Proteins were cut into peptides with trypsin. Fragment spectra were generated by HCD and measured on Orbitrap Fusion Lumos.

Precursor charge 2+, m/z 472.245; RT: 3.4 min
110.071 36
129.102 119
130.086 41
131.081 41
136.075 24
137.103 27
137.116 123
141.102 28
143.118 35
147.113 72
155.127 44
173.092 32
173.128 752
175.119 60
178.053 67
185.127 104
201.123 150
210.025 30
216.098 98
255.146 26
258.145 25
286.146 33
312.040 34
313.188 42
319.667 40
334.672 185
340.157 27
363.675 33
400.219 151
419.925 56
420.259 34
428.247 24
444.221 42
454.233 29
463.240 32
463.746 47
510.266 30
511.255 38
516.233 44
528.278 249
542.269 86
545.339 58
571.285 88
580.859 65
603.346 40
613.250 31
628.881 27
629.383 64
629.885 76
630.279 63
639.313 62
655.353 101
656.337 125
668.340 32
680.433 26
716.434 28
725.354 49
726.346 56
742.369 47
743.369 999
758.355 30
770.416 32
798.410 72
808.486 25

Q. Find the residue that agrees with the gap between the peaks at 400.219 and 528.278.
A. The gap equals 128.059 and corresponds to glutamine (Q), which has a residue mass of 128.059.

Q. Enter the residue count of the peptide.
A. 9 residues long.

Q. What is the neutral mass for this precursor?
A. Mass (neutral) 942.475 Da, computed as (m/z − 1.00728) × 2.

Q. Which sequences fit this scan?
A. SISQQSGAR(+10) (99%)

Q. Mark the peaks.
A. 173.128 is a2 | 185.127 is y1 | 201.123 is b2 | 216.098 is int. SQ | 313.188 is y3 | 319.667 is y6-H2O++ | 363.675 is y7-NH3++ | 400.219 is y4 | 463.240 is p-H2O++ | 510.266 is y5-H2O | 511.255 is y5-NH3 | 528.278 is y5 | 639.313 is y6-NH3 | 656.337 is y6 | 725.354 is y7-H2O | 726.346 is y7-NH3 | 743.369 is y7

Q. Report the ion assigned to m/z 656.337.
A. What appears at m/z 656.337 is y6, namely the last 6 residues (QQSGAR), charge 1+.